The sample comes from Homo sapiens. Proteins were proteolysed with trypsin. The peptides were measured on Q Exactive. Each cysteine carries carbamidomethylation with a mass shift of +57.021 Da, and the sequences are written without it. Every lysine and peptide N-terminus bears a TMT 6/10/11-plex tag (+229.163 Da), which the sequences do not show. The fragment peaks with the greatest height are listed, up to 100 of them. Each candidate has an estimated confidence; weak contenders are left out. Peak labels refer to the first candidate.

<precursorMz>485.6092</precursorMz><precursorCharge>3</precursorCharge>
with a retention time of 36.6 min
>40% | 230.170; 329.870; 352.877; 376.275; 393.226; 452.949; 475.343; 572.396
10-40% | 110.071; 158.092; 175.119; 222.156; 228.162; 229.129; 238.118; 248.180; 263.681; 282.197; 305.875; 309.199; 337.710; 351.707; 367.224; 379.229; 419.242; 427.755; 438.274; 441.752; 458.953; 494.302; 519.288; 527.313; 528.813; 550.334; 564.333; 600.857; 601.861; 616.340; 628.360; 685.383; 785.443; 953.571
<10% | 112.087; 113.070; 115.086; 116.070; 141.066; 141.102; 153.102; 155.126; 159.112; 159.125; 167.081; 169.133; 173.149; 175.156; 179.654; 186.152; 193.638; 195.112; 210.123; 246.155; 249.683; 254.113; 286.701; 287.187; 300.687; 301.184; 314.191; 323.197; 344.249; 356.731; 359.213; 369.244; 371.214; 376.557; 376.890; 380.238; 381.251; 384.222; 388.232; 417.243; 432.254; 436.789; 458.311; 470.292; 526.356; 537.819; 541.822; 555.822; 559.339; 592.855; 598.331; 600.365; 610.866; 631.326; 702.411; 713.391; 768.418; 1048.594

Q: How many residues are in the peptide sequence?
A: 9 residues long.

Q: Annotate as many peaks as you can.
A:
112.087 imm(R-17)
193.638 b1(2+)
230.170 cleaved tag
286.701 y3(2+)
314.191 b4-18(2+)
323.197 b4(2+)
351.707 b5(2+)
356.731 y5-98(2+)
376.275 y1
393.226 b6-98(2+)
441.752 b7-98(2+)
452.949 p-98(3+)
470.292 b2-17
475.343 y2
527.313 b3-17
572.396 y3
628.360 b4-17
685.383 b5-17
702.411 b5
785.443 b6-98

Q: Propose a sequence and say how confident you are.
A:
* RTGTGT(ph)PVK, probability 99%

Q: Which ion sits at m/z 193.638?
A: m/z 193.638: b1(2+), the first residue (R), charge 2+.

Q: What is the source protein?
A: Zinc finger protein 644 (ZNF644, Q9H582), residues 1015 to 1023.

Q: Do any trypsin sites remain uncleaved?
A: 1 found, after R1.

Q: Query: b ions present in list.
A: b1, b4 and b5.